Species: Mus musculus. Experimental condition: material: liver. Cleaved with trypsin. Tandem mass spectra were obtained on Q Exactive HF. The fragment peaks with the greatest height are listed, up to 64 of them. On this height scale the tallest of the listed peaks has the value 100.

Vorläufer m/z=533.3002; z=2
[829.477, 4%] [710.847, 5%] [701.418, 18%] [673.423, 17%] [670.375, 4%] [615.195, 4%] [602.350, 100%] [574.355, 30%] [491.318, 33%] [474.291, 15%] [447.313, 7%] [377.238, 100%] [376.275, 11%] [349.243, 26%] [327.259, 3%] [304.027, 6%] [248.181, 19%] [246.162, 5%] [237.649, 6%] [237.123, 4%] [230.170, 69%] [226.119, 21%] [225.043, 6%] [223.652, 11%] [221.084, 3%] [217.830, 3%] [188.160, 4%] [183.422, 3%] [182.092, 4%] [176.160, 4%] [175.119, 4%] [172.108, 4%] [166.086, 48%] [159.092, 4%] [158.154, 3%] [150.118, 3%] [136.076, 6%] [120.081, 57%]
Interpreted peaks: 120.08 -> imm. F, 166.09 -> y1, 226.12 -> int(PQ), 230.17 -> tag ion, 237.12 -> y2, 349.24 -> a1, 377.24 -> b1, 474.29 -> b2, 574.36 -> a3, 602.35 -> b3, 673.42 -> a4, 701.42 -> b4, 829.48 -> b5
Top candidate: [+229.1629]-FPQVQAF
Certainty: confident
PTMs: a TMT 6/10/11-plex tag on the N-terminus; Chemical formula: C49[13C]4H77N10[15N]O12; Share of listed intensity explained: 76%; Cleavages seen: 6 of 6; Peptide ends: one end was not made by the enzyme; Residues the ladder does not order: none